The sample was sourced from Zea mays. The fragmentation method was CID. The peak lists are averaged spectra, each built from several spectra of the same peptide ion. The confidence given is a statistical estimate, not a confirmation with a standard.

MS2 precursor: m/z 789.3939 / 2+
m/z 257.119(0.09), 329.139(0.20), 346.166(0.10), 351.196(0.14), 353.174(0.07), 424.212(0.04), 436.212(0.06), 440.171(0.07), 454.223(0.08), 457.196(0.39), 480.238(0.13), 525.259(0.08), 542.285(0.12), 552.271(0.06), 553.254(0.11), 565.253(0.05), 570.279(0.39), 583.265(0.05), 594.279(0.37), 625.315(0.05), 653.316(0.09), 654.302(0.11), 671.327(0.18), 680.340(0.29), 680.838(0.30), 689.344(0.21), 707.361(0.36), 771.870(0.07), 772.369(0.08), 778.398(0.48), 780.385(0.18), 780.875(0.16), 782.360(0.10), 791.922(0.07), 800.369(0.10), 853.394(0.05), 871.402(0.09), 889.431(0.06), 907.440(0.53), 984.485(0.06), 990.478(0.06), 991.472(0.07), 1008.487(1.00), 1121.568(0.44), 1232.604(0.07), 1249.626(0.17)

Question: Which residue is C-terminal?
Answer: Lysine (K)

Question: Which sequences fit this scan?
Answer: AEQQLTEALNEFGK
Conf.: almost certain

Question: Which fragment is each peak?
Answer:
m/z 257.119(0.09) [int QQ], 329.139(0.20) [b3], 346.166(0.10) [unassigned], 351.196(0.14) [y3], 353.174(0.07) [unassigned], 424.212(0.04) [unassigned], 436.212(0.06) [unassigned], 440.171(0.07) [b4-NH3], 454.223(0.08) [y8^2+], 457.196(0.39) [b4], 480.238(0.13) [y4], 525.259(0.08) [unassigned], 542.285(0.12) [a5], 552.271(0.06) [b5-H2O], 553.254(0.11) [b5-NH3], 565.253(0.05) [unassigned], 570.279(0.39) [b5], 583.265(0.05) [unassigned], 594.279(0.37) [y5], 625.315(0.05) [y11^2+], 653.316(0.09) [b6-H2O], 654.302(0.11) [b6-NH3], 671.327(0.18) [b6], 680.340(0.29) [y12-H2O^2+], 680.838(0.30) [y12-H2O^2+ iso1], 689.344(0.21) [y12^2+], 707.361(0.36) [y6], 771.870(0.07) [unassigned], 772.369(0.08) [a7], 778.398(0.48) [y7], 780.385(0.18) [unassigned], 780.875(0.16) [precursor-NH3^2+], 782.360(0.10) [b7-H2O], 791.922(0.07) [unassigned], 800.369(0.10) [b7], 853.394(0.05) [b8-H2O], 871.402(0.09) [b8], 889.431(0.06) [y8-H2O], 907.440(0.53) [y8], 984.485(0.06) [b9], 990.478(0.06) [y9-H2O], 991.472(0.07) [y9-H2O iso1], 1008.487(1.00) [y9], 1121.568(0.44) [y10], 1232.604(0.07) [y11-NH3], 1249.626(0.17) [y11]

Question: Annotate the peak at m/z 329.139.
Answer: You are looking at b3 at m/z 329.139, which corresponds to the first 3 residues (AEQ), charge 1+.

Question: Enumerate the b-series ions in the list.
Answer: b3, b4, b5, b6, b7, b8 and b9.

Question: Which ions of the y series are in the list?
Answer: y3, y4, y5, y6, y7, y8, y9, y10, y11 and y12.

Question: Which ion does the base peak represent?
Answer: m/z 1008.487 represents y9, namely the last 9 residues (TEALNEFGK), charge 1+.